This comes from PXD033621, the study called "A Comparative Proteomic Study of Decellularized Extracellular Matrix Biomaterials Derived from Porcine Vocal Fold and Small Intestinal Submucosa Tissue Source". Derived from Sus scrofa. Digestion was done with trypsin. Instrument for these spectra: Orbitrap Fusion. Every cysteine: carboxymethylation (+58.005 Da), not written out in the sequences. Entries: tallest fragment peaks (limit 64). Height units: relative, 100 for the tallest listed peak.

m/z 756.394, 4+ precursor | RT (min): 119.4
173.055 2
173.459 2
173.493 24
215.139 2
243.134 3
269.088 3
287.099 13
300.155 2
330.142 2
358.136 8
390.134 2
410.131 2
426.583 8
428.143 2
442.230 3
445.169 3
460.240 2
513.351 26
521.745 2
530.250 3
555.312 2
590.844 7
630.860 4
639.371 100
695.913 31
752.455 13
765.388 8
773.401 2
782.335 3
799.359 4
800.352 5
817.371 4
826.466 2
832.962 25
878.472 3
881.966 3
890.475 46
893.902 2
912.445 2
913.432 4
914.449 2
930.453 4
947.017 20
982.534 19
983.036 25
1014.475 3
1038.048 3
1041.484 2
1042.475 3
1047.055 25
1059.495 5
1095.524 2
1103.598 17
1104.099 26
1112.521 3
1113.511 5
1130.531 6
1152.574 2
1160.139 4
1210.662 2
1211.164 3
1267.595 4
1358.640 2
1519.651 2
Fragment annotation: y(4)+ = 513.35 | y(10)++ = 590.84 | y(11)++ = 639.37 | y(11)+++ = 426.58 | y(12)++ = 695.91 | y(13)++ = 752.46 | y(14)++ = 832.96 | y(15)++ = 890.48 | y(16)++ = 947.02 | y(17)++ = 982.53 | y(18)++ = 1047.06 | y(19)++ = 1103.60 | y(20)++ = 1160.14 | y(21)++ = 1210.66 | b(2)+ = 173.06 | b(3)+ = 287.10 | b(4)+ = 358.14 | b(5)+ = 445.17 | b(9)+ = 817.37 | b(10)+ = 930.45 | b(11)+ = 1059.50 | b(12)+ = 1130.53 | b(14)+ = 1358.64 | b(15)+ = 1519.65 | y(11)-NH3++ = 630.86 | y(15)-NH3++ = 881.97 | y(18)-H2O++ = 1038.05 | b(3)-H2O+ = 269.09 | b(5)-NH3+ = 428.14 | b(9)-H2O+ = 799.36 | b(10)-NH3+ = 913.43 | b(11)-H2O+ = 1041.48 | b(11)-NH3+ = 1042.48 | b(12)-H2O+ = 1112.52 | b(12)-NH3+ = 1113.51 | a(4)+ = 330.14 | TL internal = 215.14 | LE internal = 243.13 | ALD internal = 300.16 | LDC internal = 390.13 | PTDK internal = 442.23 | y(17)++ iso1 = 983.04 | y(19)++ iso1 = 1104.10 | y(21)++ iso1 = 1211.16
Top candidate: DGNASGTTLLEALDCILPPTRPTDKPLR 99%
Modifications: only the fixed ones; Elemental formula: C129H216N36O45S; Bond coverage: 17 of 27; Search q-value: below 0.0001; Measured neutral mass: 3021.547 Da